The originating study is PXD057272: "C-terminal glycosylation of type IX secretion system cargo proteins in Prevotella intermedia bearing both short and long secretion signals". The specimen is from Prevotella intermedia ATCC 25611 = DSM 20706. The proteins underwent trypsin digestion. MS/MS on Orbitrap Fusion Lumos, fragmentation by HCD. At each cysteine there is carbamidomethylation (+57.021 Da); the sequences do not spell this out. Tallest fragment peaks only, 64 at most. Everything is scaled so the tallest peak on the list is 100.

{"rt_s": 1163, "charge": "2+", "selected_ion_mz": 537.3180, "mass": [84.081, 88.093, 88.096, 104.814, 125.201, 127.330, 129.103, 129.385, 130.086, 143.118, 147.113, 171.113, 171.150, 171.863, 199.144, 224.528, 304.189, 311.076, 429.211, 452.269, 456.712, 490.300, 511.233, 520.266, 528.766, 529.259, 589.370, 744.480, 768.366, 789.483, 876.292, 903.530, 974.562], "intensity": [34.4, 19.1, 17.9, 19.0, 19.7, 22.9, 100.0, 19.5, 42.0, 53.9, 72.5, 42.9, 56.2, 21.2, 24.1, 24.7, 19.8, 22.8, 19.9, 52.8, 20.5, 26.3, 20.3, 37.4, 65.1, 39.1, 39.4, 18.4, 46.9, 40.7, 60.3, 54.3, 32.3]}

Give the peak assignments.
m/z 147.11: y1 +K
m/z 490.30: y4 +TNK
m/z 589.37: y5 +V
m/z 789.48: y7 +SI
m/z 903.53: y8 +N
m/z 452.27: y8^2+
m/z 974.56: y9 +A
m/z 171.11: b2 +VA
m/z 129.10: y1-18
m/z 130.09: y1-17
m/z 143.12: a2
m/z 84.08: K-17 immonium

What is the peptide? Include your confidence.
VANSIVTNKK [secure]

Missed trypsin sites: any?
1, on the C-terminal side of K9.

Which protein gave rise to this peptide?
Tetratricopeptide repeat protein (CUC04_04770, A0A2G9IG65), residues 87 to 96; number of other genes with the same peptide: 9.